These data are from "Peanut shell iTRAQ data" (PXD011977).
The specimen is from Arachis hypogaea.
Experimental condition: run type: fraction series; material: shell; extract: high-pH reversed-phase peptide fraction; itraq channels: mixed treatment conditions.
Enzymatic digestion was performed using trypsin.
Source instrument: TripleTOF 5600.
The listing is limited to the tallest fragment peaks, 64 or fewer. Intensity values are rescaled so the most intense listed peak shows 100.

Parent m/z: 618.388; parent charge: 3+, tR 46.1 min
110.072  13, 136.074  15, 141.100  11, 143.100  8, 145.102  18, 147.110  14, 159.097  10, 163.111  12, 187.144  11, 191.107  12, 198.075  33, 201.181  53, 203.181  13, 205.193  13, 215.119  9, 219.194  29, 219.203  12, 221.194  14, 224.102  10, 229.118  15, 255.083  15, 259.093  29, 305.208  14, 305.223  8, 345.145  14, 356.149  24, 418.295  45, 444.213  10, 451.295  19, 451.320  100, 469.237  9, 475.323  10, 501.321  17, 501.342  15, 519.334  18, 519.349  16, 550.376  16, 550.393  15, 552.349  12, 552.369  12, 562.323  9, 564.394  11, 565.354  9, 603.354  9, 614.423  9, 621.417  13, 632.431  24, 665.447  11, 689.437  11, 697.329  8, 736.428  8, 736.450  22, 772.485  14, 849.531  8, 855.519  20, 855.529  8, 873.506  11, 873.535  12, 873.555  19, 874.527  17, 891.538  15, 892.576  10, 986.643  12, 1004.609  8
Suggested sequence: (+304.21)-ITIGTTILDAVK(+304.21), near certain
PTMs: an iTRAQ 8-plex tag on the N-terminus and an iTRAQ 8-plex tag on K12
Backbone bonds with an ion: 10 of 11
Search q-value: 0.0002
Peak assignments:
110.072  13 = none, 136.074  15 = none, 141.100  11 = none, 143.100  8 = none, 145.102  18 = none, 147.110  14 = none, 159.097  10 = none, 163.111  12 = none, 187.144  11 = none, 191.107  12 = none, 198.075  33 = none, 201.181  53 = none, 203.181  13 = none, 205.193  13 = none, 215.119  9 = none, 219.194  29 = none, 219.203  12 = none, 221.194  14 = none, 224.102  10 = none, 229.118  15 = none, 255.083  15 = none, 259.093  29 = none, 305.208  14 = none, 305.223  8 = none, 345.145  14 = none, 356.149  24 = none, 418.295  45 = b(1)+, 444.213  10 = none, 451.295  19 = none, 451.320  100 = y(1)+, 469.237  9 = none, 475.323  10 = none, 501.321  17 = none, 501.342  15 = b(2)-H2O+, 519.334  18 = none, 519.349  16 = b(2)+, 550.376  16 = none, 550.393  15 = y(2)+, 552.349  12 = none, 552.369  12 = none, 562.323  9 = none, 564.394  11 = none, 565.354  9 = none, 603.354  9 = none, 614.423  9 = b(3)-H2O+, 621.417  13 = y(3)+, 632.431  24 = b(3)+, 665.447  11 = none, 689.437  11 = b(4)+, 697.329  8 = none, 736.428  8 = none, 736.450  22 = y(4)+, 772.485  14 = b(5)-H2O+, 849.531  8 = y(5)+, 855.519  20 = none, 855.529  8 = none, 873.506  11 = none, 873.535  12 = b(6)-H2O+, 873.555  19 = none, 874.527  17 = none, 891.538  15 = b(6)+, 892.576  10 = none, 986.643  12 = none, 1004.609  8 = none